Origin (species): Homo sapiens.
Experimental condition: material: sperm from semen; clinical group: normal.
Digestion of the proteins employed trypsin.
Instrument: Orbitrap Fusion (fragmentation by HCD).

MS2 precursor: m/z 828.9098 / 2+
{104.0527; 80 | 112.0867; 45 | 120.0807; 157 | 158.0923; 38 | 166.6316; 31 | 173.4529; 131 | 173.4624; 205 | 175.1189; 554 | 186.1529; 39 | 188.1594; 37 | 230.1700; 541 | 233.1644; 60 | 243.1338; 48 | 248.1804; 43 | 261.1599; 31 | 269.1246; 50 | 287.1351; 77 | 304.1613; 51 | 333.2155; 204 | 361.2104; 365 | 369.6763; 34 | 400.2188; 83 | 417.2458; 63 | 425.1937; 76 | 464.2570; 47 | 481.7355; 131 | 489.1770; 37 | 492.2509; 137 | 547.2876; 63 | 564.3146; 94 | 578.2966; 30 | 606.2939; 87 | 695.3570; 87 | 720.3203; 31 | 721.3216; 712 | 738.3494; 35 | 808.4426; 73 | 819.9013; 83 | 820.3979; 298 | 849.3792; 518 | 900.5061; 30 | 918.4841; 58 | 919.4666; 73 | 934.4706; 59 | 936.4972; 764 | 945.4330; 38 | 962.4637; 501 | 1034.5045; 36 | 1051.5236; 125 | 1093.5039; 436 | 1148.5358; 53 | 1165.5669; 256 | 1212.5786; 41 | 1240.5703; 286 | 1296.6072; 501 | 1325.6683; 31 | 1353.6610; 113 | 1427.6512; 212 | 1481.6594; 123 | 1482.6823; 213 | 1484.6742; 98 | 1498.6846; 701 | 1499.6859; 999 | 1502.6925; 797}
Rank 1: (+229.16)-MMNDQLMFLER (confidence 0.99)
Precursor error: +0.8 ppm
Matched intensity: 67%
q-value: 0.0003
Observed mass: 1655.805 Da
Order taken from the database: none
Matched peaks: 175.1189 = y1 | 304.1613 = y2 | 417.2458 = y3 | 564.3146 = y4 | 695.3570 = y5 | 808.4426 = y6 | 936.4972 = y7 | 1051.5236 = y8 | 1165.5669 = y9 | 1296.6072 = y10 | 361.2104 = b1 | 492.2509 = b2 | 606.2939 = b3 | 721.3216 = b4 | 849.3792 = b5 | 962.4637 = b6 | 1093.5039 = b7 | 1240.5703 = b8 | 1353.6610 = b9 | 158.0923 = y1-NH3 | 287.1351 = y2-NH3 | 400.2188 = y3-NH3 | 547.2876 = y4-NH3 | 918.4841 = y7-H2O | 919.4666 = y7-NH3 | 1034.5045 = y8-NH3 | 1148.5358 = y9-NH3 | 945.4330 = b6-NH3 | 333.2155 = a1 | 464.2570 = a2 | 578.2966 = a3 | 934.4706 = a6 | 1212.5786 = a8 | 1325.6683 = a9 | 819.9013 = p-H2O 2+ | 820.3979 = p-NH3 2+ | 233.1644 = int(FL-CO) | 243.1338 = int(LE) | 261.1599 = int(FL) | 489.1770 = int(MNDQ) | 104.0527 = immonium M | 112.0867 = immonium R-NH3 | 120.0807 = immonium F | 230.1700 = tag ion